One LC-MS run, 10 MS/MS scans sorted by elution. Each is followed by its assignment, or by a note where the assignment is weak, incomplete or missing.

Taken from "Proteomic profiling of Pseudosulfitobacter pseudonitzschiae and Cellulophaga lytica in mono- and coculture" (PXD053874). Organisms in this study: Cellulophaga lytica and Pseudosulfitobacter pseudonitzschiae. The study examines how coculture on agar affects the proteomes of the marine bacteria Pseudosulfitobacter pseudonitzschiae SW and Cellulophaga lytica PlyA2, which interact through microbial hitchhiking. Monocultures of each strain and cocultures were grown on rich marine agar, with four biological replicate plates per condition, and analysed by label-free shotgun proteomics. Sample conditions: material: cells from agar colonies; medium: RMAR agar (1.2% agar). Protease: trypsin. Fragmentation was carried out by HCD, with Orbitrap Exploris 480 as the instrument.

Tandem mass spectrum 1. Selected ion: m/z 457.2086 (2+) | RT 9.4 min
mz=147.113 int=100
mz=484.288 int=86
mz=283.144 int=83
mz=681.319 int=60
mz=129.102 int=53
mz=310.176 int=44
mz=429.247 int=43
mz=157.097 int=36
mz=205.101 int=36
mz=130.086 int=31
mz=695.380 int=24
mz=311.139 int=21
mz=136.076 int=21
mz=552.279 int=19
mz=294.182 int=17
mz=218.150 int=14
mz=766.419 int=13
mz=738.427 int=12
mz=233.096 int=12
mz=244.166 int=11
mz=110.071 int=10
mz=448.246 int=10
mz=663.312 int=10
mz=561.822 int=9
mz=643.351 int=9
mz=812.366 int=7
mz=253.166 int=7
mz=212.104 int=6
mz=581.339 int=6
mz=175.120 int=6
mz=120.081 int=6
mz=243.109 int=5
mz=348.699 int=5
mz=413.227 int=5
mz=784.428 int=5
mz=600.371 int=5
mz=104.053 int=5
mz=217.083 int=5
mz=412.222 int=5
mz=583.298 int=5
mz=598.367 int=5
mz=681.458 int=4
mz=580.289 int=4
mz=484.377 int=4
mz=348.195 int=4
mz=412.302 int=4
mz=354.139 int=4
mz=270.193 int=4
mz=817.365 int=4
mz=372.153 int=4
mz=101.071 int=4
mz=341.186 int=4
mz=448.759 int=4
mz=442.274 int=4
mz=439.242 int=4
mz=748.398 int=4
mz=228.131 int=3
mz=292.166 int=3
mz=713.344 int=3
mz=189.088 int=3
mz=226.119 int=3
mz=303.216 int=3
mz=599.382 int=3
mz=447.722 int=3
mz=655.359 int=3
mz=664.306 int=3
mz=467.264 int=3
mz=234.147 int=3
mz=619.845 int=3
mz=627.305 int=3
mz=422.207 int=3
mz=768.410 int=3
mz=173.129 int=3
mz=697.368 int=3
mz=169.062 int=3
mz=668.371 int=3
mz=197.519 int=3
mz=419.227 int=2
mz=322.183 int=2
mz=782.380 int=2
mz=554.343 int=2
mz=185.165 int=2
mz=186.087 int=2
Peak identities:
m/z 147.113: y1
m/z 310.176: y2
m/z 552.279: y5
m/z 681.319: y6
m/z 812.366: y7
m/z 233.096: b2
m/z 129.102: y1-H2O
m/z 130.086: y1-NH3
m/z 292.166: y2-H2O
m/z 663.312: y6-H2O
m/z 205.101: a2
m/z 243.109: int. GGQ
m/z 372.153: int. EGGQ
m/z 101.071: imm. Q
m/z 104.053: imm. M
m/z 136.076: imm. Y
Rank 1: TMEGGQYK 99%

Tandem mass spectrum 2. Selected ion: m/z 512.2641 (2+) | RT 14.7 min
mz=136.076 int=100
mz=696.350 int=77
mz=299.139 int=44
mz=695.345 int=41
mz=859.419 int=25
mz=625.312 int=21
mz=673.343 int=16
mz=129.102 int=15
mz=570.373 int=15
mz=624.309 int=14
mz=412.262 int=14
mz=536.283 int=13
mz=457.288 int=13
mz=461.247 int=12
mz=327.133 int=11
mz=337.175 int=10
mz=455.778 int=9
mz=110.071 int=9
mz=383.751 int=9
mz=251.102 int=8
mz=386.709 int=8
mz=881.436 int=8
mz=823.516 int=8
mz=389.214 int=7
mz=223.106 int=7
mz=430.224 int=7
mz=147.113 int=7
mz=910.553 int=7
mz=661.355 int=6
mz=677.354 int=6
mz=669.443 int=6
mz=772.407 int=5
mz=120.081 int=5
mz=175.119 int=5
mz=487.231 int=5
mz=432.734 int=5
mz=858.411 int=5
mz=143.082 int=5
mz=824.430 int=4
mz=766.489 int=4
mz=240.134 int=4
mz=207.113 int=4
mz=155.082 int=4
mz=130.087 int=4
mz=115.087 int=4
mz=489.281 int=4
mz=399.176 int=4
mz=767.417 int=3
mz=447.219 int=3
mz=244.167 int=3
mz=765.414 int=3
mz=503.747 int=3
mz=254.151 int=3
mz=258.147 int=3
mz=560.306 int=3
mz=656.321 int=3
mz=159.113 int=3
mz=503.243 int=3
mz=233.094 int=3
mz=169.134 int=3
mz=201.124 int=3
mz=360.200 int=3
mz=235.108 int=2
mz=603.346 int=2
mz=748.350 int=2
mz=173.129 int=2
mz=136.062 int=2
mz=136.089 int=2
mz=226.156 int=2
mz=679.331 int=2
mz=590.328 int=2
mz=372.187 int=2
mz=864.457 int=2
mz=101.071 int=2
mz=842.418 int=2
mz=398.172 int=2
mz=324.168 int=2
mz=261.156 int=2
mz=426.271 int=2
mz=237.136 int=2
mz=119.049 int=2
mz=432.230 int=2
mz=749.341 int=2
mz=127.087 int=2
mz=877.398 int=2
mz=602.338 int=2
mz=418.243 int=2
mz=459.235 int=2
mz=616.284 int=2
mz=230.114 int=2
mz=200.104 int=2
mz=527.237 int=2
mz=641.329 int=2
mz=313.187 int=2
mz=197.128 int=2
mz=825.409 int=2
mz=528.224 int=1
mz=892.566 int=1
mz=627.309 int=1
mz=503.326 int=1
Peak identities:
m/z 147.113: y1
m/z 389.214: y3
m/z 536.283: y4
m/z 673.343: y5
m/z 337.175: y5++
m/z 772.407: y6
m/z 386.709: y6++
m/z 430.224: y7++
m/z 251.102: b2
m/z 487.231: b4
m/z 129.102: y1-H2O
m/z 130.087: y1-NH3
m/z 258.147: y2-NH3
m/z 372.187: y3-NH3
m/z 656.321: y5-NH3
m/z 842.418: y7-NH3
m/z 233.094: b2-H2O
m/z 616.284: b5-H2O
m/z 223.106: a2
m/z 459.235: a4
m/z 503.243: prec-NH3++
m/z 324.168: int. SVH
m/z 399.176: int. HFN
m/z 527.237: int. HFNQ
m/z 101.071: imm. Q
m/z 110.071: imm. H
m/z 120.081: imm. F
m/z 136.076: imm. Y
m/z 503.747: prec-NH3++ isotope
Rank 1: YSVHFNQK with an M+1 precursor 90%

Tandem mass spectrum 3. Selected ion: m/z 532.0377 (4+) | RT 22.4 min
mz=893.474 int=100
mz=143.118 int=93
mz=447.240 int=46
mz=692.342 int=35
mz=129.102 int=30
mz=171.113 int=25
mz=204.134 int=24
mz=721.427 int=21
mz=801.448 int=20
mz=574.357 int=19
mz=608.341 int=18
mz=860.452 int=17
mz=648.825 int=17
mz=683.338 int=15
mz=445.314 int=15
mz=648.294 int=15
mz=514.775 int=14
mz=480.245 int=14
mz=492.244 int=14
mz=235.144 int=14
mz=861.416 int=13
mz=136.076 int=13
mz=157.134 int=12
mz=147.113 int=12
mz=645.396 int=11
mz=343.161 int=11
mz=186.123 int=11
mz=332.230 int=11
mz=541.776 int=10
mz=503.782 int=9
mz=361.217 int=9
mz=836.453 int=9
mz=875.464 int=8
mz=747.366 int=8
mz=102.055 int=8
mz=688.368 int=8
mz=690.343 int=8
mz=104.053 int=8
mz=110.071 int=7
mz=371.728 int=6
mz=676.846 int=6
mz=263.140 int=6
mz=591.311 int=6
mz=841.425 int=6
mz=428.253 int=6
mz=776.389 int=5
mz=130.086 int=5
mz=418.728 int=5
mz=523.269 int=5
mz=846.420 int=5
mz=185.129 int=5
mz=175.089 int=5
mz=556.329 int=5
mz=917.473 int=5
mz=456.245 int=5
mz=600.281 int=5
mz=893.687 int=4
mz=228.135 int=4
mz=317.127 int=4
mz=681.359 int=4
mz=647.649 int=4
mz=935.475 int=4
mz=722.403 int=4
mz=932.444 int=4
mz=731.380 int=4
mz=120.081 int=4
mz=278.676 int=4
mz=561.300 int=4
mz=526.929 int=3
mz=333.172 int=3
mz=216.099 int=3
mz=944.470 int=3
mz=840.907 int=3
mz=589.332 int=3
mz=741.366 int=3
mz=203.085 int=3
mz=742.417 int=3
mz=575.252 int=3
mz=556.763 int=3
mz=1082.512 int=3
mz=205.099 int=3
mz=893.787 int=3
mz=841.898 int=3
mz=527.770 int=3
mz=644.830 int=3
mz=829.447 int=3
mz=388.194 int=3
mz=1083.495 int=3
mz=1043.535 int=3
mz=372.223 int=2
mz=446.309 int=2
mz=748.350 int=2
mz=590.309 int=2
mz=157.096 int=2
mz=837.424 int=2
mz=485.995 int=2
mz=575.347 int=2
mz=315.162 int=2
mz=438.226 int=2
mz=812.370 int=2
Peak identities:
m/z 147.113: y1
m/z 332.230: y3
m/z 445.314: y4
m/z 574.357: y5
m/z 645.396: y6
m/z 371.728: y7++
m/z 841.425: y16++
m/z 561.300: y16+++
m/z 185.129: b2
m/z 846.420: b8
m/z 492.244: b9++
m/z 541.776: b10++
m/z 591.311: b11++
m/z 648.825: b12++
m/z 692.342: b13++
m/z 776.389: b15++
m/z 840.907: b16++
m/z 129.102: y1-H2O
m/z 130.086: y1-NH3
m/z 278.676: y5-H2O++
m/z 683.338: b13-H2O++
m/z 157.134: a2
m/z 527.770: prec-NH3++++
m/z 428.253: int. EIGK
m/z 102.055: imm. E
m/z 104.053: imm. M
m/z 110.071: imm. H
Rank 1: AIMKECGIHVVDSPAEIGKK 90%

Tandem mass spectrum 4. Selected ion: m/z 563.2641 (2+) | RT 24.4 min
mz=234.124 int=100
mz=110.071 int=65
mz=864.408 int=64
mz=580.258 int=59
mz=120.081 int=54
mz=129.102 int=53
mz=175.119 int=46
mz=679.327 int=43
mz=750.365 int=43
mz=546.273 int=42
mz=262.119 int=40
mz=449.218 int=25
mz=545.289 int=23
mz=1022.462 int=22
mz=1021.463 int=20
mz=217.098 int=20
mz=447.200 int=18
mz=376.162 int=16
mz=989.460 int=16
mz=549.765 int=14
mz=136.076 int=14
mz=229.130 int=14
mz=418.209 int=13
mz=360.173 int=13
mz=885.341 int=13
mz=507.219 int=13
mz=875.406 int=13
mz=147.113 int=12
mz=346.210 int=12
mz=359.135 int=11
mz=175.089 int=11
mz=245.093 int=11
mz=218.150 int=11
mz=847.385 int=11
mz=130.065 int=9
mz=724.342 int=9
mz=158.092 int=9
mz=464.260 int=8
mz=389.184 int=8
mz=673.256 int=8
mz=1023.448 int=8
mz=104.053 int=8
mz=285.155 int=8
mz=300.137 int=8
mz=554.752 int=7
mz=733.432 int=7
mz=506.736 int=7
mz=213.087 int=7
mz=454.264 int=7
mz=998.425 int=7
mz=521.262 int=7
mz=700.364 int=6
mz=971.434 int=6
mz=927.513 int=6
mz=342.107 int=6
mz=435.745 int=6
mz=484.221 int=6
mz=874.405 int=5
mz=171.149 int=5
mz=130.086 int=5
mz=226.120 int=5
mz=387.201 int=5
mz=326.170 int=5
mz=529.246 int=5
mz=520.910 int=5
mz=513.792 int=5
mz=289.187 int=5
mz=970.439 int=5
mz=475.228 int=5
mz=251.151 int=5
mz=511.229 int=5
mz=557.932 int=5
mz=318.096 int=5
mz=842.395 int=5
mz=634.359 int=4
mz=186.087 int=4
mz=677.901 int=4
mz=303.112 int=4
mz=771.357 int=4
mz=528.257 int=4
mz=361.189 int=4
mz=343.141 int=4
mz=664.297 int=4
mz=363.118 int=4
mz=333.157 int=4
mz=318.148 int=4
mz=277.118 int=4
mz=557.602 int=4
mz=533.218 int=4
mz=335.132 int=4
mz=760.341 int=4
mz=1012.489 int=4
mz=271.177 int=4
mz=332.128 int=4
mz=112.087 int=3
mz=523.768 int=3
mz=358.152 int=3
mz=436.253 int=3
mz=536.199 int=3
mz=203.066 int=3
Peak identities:
m/z 147.113: y1
m/z 218.150: y2
m/z 289.187: y3
m/z 346.210: y4
m/z 449.218: y5
m/z 580.258: y6
m/z 679.327: y7
m/z 750.365: y8
m/z 864.408: y9
m/z 262.119: b2
m/z 376.162: b3
m/z 447.200: b4
m/z 546.273: b5
m/z 129.102: y1-H2O
m/z 130.086: y1-NH3
m/z 271.177: y3-H2O
m/z 847.385: y9-NH3
m/z 245.093: b2-NH3
m/z 358.152: b3-H2O
m/z 359.135: b3-NH3
m/z 528.257: b5-H2O
m/z 529.246: b5-NH3
m/z 234.124: a2
m/z 554.752: prec-NH3++
m/z 158.092: int. NA-CO
m/z 186.087: int. NA
m/z 285.155: int. NAV
m/z 303.112: int. CGAA
m/z 333.157: int. FNA
m/z 363.118: int. MCGA
m/z 104.053: imm. M
m/z 120.081: imm. F
Rank 1: NFNAVMCGAAK 90%

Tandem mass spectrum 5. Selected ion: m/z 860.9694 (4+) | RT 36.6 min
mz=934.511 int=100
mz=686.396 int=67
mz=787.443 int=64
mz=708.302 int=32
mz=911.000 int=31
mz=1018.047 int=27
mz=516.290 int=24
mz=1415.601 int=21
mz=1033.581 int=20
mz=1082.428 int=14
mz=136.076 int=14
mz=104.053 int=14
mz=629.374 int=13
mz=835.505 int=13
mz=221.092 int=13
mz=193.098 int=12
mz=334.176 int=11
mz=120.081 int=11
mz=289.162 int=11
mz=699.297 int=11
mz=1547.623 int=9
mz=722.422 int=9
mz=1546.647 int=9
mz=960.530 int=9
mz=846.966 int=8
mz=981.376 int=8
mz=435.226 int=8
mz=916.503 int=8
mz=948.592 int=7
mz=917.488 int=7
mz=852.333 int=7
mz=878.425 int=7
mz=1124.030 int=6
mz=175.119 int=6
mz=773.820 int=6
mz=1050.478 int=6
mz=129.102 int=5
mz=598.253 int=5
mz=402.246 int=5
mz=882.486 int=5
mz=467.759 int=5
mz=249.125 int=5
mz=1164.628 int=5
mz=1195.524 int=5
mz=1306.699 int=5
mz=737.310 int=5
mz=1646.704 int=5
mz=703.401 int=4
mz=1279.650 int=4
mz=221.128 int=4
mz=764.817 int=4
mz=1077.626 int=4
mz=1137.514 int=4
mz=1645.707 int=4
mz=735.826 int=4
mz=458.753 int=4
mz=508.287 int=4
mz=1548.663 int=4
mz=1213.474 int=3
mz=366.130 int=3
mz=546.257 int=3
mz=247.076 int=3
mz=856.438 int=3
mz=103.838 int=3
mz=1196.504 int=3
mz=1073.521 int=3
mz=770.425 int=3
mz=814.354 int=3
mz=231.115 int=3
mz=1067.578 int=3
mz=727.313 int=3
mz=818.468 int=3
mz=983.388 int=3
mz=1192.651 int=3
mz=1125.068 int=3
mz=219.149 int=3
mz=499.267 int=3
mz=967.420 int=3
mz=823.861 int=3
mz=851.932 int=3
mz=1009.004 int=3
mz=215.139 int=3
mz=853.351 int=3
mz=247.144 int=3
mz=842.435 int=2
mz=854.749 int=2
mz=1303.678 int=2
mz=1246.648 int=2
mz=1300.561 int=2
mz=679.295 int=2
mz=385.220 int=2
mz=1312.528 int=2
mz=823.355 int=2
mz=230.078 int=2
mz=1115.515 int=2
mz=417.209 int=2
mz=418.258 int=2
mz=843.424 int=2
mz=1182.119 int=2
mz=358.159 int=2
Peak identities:
m/z 818.468: y15++
m/z 846.966: y16++
m/z 882.486: y17++
m/z 911.000: y18++
m/z 960.530: y19++
m/z 1018.047: y20++
m/z 1067.578: y21++
m/z 1182.119: y23++
m/z 1246.648: y24++
m/z 722.422: b7
m/z 835.505: b8
m/z 948.592: b9
m/z 1077.626: b10
m/z 1192.651: b11
m/z 1306.699: b12
m/z 129.102: y1-H2O
m/z 516.290: y10-H2O++
m/z 104.053: imm. M
Rank 1: IPQIGNVILEDNVDVGAGTTIDRATMGSTIIKK with an M+1 precursor 90%

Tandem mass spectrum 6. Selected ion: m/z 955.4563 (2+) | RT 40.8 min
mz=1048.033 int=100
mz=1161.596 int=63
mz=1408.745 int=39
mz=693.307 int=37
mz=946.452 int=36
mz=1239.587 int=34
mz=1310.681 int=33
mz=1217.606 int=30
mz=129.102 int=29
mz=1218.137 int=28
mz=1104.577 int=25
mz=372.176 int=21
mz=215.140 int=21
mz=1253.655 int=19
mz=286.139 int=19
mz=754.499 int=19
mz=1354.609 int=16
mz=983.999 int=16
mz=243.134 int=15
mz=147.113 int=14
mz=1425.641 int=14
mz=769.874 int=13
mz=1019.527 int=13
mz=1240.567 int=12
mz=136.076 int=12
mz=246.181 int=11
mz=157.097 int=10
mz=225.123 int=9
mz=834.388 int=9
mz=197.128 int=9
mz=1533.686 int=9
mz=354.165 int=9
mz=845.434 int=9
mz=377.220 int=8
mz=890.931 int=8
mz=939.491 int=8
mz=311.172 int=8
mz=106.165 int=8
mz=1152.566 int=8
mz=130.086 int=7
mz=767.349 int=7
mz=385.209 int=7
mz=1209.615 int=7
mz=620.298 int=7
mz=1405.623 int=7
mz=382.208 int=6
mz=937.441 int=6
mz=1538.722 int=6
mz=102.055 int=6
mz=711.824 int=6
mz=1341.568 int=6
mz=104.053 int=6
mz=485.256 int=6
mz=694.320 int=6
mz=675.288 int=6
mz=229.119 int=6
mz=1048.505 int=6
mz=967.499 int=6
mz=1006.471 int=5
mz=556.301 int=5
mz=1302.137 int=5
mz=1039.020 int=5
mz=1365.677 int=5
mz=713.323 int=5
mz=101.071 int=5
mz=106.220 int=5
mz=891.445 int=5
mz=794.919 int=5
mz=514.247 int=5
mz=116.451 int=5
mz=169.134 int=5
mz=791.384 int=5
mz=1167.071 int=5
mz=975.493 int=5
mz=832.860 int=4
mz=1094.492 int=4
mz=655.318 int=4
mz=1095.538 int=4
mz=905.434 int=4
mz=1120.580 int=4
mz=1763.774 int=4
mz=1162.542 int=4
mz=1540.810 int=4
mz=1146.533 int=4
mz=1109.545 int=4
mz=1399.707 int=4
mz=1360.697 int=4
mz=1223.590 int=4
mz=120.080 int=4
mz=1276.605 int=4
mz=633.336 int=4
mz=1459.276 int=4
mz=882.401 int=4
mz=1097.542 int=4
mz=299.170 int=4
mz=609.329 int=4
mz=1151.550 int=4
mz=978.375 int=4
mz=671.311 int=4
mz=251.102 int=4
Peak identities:
m/z 147.113: y1
m/z 246.181: y2
m/z 377.220: y3
m/z 633.336: y6
m/z 1217.606: y11
m/z 1354.609: y12
m/z 1425.641: y13
m/z 713.323: y13++
m/z 1538.722: y14
m/z 769.874: y14++
m/z 834.388: y15++
m/z 890.931: y16++
m/z 243.134: b2
m/z 372.176: b3
m/z 485.256: b4
m/z 556.301: b5
m/z 693.307: b6
m/z 1146.533: b10
m/z 1405.623: b13
m/z 1533.686: b14
m/z 1763.774: b16
m/z 129.102: y1-H2O
m/z 130.086: y1-NH3
m/z 225.123: b2-H2O
m/z 354.165: b3-H2O
m/z 675.288: b6-H2O
m/z 102.055: a1
m/z 215.140: a2
m/z 946.452: prec-H2O++
m/z 101.071: imm. Q
m/z 104.053: imm. M
Rank 1: EIELADPLENMGAQMVK plus a sodium ion in place of a proton (+21.982 Da), site not determined 90%

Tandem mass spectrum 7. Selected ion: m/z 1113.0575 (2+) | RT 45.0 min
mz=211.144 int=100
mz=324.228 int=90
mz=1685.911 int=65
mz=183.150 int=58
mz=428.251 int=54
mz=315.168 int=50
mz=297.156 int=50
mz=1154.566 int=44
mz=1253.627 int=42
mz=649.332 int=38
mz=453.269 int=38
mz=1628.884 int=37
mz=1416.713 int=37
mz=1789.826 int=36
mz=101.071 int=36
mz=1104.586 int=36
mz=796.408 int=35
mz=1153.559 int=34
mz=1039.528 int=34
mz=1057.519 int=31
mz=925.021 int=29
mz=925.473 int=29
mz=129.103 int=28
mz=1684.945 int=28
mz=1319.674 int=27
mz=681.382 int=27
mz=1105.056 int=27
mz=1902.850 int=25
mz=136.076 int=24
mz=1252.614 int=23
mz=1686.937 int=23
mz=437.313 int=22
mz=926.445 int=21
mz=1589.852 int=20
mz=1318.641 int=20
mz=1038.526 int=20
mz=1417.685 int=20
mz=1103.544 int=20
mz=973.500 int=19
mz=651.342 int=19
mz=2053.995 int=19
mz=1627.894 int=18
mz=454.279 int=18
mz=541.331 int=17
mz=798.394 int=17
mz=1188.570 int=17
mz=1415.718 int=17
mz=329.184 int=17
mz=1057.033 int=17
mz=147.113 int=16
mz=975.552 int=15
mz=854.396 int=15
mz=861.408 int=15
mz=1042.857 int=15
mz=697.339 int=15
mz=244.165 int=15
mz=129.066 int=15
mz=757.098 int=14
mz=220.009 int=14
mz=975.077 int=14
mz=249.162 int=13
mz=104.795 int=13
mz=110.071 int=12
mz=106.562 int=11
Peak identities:
m/z 147.113: y1
m/z 649.332: y6
m/z 796.408: y7
m/z 1038.526: y9
m/z 1153.559: y10
m/z 1252.614: y11
m/z 211.144: b2
m/z 324.228: b3
m/z 437.313: b4
m/z 681.382: b6
m/z 973.500: b8
m/z 129.103: y1-H2O
m/z 183.150: a2
m/z 453.269: int. PIIE
m/z 697.339: int. PIIEDE
m/z 136.076: imm. Y
m/z 1154.566: y10 isotope
Rank 1: IPIIEDEYVDLEFGTGC[+71.0371]LK 90%

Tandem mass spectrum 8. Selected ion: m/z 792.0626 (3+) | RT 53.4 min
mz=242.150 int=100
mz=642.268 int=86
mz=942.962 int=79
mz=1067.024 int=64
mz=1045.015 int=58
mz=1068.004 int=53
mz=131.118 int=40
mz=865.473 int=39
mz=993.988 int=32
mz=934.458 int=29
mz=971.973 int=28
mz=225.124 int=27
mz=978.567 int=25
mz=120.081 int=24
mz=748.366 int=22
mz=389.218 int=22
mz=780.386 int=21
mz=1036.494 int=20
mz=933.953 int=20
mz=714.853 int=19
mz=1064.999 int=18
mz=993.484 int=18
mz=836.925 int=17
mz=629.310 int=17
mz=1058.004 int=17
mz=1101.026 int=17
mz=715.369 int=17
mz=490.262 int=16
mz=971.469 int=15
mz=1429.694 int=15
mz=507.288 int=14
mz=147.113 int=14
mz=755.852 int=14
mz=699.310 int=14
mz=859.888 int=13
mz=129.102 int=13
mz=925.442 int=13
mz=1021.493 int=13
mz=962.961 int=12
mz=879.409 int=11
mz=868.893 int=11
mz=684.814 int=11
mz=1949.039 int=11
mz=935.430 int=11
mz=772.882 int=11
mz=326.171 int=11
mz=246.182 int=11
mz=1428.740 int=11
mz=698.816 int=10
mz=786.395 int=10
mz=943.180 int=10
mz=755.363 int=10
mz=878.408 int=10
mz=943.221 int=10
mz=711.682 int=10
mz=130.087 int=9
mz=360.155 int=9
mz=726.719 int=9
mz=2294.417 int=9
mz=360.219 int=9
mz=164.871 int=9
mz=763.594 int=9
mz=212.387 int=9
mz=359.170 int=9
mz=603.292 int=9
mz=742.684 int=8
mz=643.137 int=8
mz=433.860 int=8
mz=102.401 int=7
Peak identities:
m/z 147.113: y1
m/z 246.182: y2
m/z 360.219: y3
m/z 507.288: y4
m/z 865.473: y8
m/z 978.567: y9
m/z 714.853: y13++
m/z 780.386: y14++
m/z 836.925: y15++
m/z 942.962: y17++
m/z 993.484: y18++
m/z 1067.024: y19++
m/z 711.682: y19+++
m/z 242.150: b2
m/z 389.218: b3
m/z 490.262: b4
m/z 129.102: y1-H2O
m/z 130.087: y1-NH3
m/z 933.953: y17-H2O++
m/z 934.458: y17-NH3++
m/z 1058.004: y19-H2O++
m/z 225.124: b2-NH3
m/z 786.395: prec-NH3+++
m/z 326.171: int. PDL
m/z 120.081: imm. F
m/z 993.988: y18++ isotope
Rank 1: IQFTPDLMPSDILGTSIFNVK with a calcium ion in place of two protons (+37.947 Da); the site is not settled 90%

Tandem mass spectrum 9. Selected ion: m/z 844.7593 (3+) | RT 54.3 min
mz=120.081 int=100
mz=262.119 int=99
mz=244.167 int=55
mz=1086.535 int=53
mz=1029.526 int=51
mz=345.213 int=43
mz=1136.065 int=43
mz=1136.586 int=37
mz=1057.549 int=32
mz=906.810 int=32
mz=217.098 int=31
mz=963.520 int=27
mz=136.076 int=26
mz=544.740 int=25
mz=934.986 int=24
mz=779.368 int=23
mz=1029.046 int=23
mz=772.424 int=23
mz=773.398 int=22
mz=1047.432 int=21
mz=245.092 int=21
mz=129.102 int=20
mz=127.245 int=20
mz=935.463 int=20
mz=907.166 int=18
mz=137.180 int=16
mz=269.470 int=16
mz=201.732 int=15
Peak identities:
m/z 244.167: y2
m/z 345.213: y3
m/z 772.424: y7
m/z 1057.549: y10
m/z 934.986: y17++
m/z 1086.535: y20++
m/z 1136.065: y21++
m/z 262.119: b2
m/z 1047.432: b9
m/z 129.102: y1-H2O
m/z 245.092: b2-NH3
m/z 120.081: imm. F
Rank 1: FNVDTSFVDITTIDAVENAITPK + a sodium ion in place of a proton (+21.982 Da) (site open) 40%

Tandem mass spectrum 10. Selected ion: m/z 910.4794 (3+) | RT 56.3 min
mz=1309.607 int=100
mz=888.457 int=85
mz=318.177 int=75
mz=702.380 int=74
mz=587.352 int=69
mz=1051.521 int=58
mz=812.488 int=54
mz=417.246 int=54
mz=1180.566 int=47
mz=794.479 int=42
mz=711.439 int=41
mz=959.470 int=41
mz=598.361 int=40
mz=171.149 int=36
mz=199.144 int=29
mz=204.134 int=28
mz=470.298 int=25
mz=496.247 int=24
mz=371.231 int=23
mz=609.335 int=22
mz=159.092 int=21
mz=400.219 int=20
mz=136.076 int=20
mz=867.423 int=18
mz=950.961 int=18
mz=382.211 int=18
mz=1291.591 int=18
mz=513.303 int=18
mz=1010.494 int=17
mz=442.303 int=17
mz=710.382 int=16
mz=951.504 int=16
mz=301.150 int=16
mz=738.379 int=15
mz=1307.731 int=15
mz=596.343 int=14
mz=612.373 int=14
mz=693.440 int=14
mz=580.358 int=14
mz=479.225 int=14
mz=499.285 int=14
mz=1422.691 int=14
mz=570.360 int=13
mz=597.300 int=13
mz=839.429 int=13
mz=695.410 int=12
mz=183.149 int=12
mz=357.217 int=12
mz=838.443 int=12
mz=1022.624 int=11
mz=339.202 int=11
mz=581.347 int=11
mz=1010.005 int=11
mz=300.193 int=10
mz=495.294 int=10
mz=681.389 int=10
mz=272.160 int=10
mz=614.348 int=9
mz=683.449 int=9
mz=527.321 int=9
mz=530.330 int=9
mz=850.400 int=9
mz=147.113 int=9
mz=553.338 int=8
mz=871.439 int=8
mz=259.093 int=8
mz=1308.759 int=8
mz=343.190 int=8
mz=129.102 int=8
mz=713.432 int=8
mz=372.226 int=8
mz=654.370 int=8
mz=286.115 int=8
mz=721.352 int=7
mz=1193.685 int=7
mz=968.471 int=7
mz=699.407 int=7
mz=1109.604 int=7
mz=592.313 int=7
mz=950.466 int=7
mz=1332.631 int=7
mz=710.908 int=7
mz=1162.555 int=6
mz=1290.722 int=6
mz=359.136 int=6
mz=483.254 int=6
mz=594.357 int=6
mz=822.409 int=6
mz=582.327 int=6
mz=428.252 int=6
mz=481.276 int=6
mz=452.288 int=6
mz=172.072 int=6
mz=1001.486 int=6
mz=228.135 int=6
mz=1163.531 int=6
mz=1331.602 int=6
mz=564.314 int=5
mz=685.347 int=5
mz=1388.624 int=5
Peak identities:
m/z 147.113: y1
m/z 204.134: y2
m/z 318.177: y3
m/z 417.246: y4
m/z 530.330: y5
m/z 587.352: y6
m/z 702.380: y7
m/z 888.457: y8
m/z 1051.521: y9
m/z 1180.566: y10
m/z 1309.607: y11
m/z 1422.691: y12
m/z 959.470: y17++
m/z 1010.005: y18++
m/z 199.144: b2
m/z 300.193: b3
m/z 357.217: b4
m/z 470.298: b5
m/z 527.321: b6
m/z 598.361: b7
m/z 711.439: b8
m/z 812.488: b9
m/z 1022.624: b11
m/z 1193.685: b13
m/z 1307.731: b14
m/z 129.102: y1-H2O
m/z 301.150: y3-NH3
m/z 400.219: y4-NH3
m/z 513.303: y5-NH3
m/z 685.347: y7-NH3
m/z 871.439: y8-NH3
m/z 1162.555: y10-H2O
m/z 1163.531: y10-NH3
m/z 1291.591: y11-H2O
m/z 950.466: y17-H2O++
m/z 950.961: y17-NH3++
m/z 1001.486: y18-NH3++
m/z 339.202: b4-H2O
m/z 452.288: b5-H2O
m/z 794.479: b9-H2O
m/z 171.149: a2
m/z 442.303: a5
m/z 570.360: a7
m/z 683.449: a8
m/z 172.072: int. GN
m/z 228.135: int. NI
m/z 259.093: int. EE
m/z 272.160: int. TGL
m/z 286.115: int. GNN
m/z 359.136: int. WDG
m/z 371.231: int. VTGL
m/z 382.211: int. PIGN
m/z 609.335: int. PIGNNI
m/z 136.076: imm. Y
m/z 159.092: imm. W
Rank 1: VVTGLGALTPIGNNIEEYWDGLVNGK 99%